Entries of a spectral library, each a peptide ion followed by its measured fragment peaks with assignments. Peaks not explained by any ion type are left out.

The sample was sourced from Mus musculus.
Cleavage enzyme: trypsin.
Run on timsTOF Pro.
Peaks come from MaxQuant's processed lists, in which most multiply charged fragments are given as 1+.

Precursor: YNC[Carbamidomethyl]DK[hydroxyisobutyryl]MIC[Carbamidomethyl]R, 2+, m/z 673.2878
438.14 36 "b3"
448.23 59 "y3"
553.18 19 "b4"
579.27 113 "y4"
591.75 26 "y8(2+)"
750.29 13 "b5-NH3"
767.30 12 "b5"
793.40 73 "y5"
898.35 14 "b6"
908.43 136 "y6"
1068.46 252 "y7"
1165.49 13 "y8-NH3"
1345.57 999 "parent"
Probability correct: 0.90

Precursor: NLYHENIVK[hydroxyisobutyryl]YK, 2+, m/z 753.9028
391.20 11 "b3"
524.31 16 "y3"
528.26 12 "b4"
623.38 16 "y4"
640.34 30 "y9(2+)"
657.31 14 "b5"
771.35 13 "b6"
884.42 16 "b7"
979.55 12 "y7"
1116.61 30 "y8"
1197.62 11 "b9"
1279.67 13 "y9"
1506.80 999 "parent"
Probability correct: 0.90

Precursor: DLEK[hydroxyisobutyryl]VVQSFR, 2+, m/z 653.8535
326.17 87 "int. EK[hydroxyisobutyryl]-H2O"
344.18 20 "int. EK[hydroxyisobutyryl]"
409.22 125 "y3"
413.28 28 "int. K[hydroxyisobutyryl]VV"
537.27 149 "y4"
572.29 205 "b4"
587.34 48 "y9-H2O(2+)"
636.35 722 "y5"
671.36 319 "b5"
735.41 910 "y6"
752.42 68 "b6-H2O"
770.43 247 "b6"
898.49 108 "b7"
949.54 145 "y7"
1060.58 183 "y8-H2O"
1078.58 277 "y8"
1306.69 999 "parent"
Probability correct: 0.90